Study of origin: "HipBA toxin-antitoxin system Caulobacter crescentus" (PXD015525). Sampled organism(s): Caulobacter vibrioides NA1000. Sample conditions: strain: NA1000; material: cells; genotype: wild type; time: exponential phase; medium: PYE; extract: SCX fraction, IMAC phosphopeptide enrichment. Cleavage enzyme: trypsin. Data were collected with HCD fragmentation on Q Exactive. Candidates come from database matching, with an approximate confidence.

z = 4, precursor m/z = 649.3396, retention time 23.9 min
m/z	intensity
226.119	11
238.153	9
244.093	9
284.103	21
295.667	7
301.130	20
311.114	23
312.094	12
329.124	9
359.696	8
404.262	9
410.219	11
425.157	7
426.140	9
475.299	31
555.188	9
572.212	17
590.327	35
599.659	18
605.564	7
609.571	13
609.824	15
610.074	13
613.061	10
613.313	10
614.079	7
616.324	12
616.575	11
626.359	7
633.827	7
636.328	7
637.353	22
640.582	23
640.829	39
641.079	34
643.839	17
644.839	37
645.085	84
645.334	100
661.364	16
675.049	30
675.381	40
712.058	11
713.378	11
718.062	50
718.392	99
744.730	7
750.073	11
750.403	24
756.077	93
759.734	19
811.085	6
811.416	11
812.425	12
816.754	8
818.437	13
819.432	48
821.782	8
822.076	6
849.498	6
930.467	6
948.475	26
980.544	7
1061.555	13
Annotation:
645.33 → b16³⁺
718.39 → y7
756.08 → y20³⁺
645.09 → precursor-NH3⁴⁺
718.06 → y19³⁺
819.43 → y8
675.38 → y18³⁺+i
644.84 → precursor-H2O⁴⁺
590.33 → y5
475.30 → y4
675.05 → y18³⁺
948.48 → y9
311.11 → b2-H2O
637.35 → y17³⁺
301.13 → a2
599.66 → y16³⁺
572.21 → b4
643.84 → y12²⁺
661.36 → y6
1061.56 → y10
812.43 → y15-NH3²⁺
226.12 → int(PQ)
410.22 → y8²⁺
404.26 → y3
426.14 → b3-NH3
244.09 → int(NE)
555.19 → b4-NH3
238.15 → y4²⁺
329.12 → b2
816.75 → b21³⁺
359.70 → y7²⁺
295.67 → y5²⁺
425.16 → b3-H2O
930.47 → y9-H2O
Sequences that fit:
1) (fo)-NWNELIRPEKPQIETGADATRK | 0.55
Precursor neutral mass: 2593.329 Da